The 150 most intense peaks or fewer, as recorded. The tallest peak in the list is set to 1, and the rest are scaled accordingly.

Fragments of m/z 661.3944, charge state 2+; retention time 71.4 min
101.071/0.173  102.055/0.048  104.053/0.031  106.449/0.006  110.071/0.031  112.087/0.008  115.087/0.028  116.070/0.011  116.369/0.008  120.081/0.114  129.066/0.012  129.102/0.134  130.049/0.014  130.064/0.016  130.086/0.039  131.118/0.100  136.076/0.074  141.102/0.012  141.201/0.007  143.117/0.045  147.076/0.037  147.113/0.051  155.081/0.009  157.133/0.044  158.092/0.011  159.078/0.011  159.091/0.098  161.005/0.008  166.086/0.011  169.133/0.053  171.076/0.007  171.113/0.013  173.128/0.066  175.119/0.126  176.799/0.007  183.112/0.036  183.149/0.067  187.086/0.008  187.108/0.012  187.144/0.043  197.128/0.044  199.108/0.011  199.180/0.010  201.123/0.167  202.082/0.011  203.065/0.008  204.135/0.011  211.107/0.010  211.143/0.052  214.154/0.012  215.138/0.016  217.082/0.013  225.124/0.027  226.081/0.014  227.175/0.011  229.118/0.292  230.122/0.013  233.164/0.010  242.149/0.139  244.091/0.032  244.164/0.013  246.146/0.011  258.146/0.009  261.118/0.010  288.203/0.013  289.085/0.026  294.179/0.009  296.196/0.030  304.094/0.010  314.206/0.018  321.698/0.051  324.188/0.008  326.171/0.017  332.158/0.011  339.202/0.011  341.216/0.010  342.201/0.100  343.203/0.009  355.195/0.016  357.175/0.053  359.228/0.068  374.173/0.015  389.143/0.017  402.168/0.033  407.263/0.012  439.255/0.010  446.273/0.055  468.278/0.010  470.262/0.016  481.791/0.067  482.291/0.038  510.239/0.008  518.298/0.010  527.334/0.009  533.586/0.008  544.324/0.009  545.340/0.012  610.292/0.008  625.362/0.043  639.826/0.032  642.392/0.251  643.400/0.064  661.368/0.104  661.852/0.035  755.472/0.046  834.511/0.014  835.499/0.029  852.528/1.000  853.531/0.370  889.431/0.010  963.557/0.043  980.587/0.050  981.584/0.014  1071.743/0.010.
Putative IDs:
#1 LDLQPLPVSALR (prob. 99%)
Mods: none
Bonds covered: 10 of 11
Protein: U5 small nuclear ribonucleoprotein 200 kDa helicase (SNRNP200, O75643)
Protein positions: 1302-1313
Taxon: Homo sapiens
Neutral mass: 1320.774 Da
Order taken from the database: L1-D2
Annotated peaks: 101.07 (imm(Q)), 112.09 (imm(R-NH3)), 158.09 (y1-NH3), 169.13 (PV-CO internal), 175.12 (y1), 183.15 (PL-CO internal), 187.11 (VS internal), 197.13 (PV internal), 201.12 (a2), 211.11 (b2-H2O), 211.14 (PL internal), 214.15 (LQ-CO internal), 229.12 (b2), 230.12 (b2 isotope), 242.15 (LQ internal), 258.15 (VSA internal), 288.20 (y2), 314.21 (a3), 321.70 (y6²⁺), 324.19 (b3-H2O), 339.20 (LQP internal), 342.20 (b3), 343.20 (b3 isotope), 355.20 (PVSA internal), 357.18 (DLQ internal), 407.26 (PLPV internal), 446.27 (y4), 468.28 (PVSAL internal), 470.26 (b4), 481.79 (y9-H2O²⁺), 482.29 (y9-H2O²⁺ isotope), 527.33 (y5-H2O), 545.34 (y5), 625.36 (y6-NH3), 642.39 (y6), 643.40 (y6 isotope), 755.47 (y7), 834.51 (y8-H2O), 835.50 (y8-NH3), 852.53 (y8), 853.53 (y8 isotope), 963.56 (b9), 980.59 (y9), 981.58 (y9 isotope)

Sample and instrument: Sample origin: Homo sapiens. Recorded for this sample: clinical group: rheumatoid arthritis; material: CD4+ T cells; treatment: tocilizumab; time: 4 months; method: LC-MS/MS Q Exactive. The peptide ions were fragmented by HCD.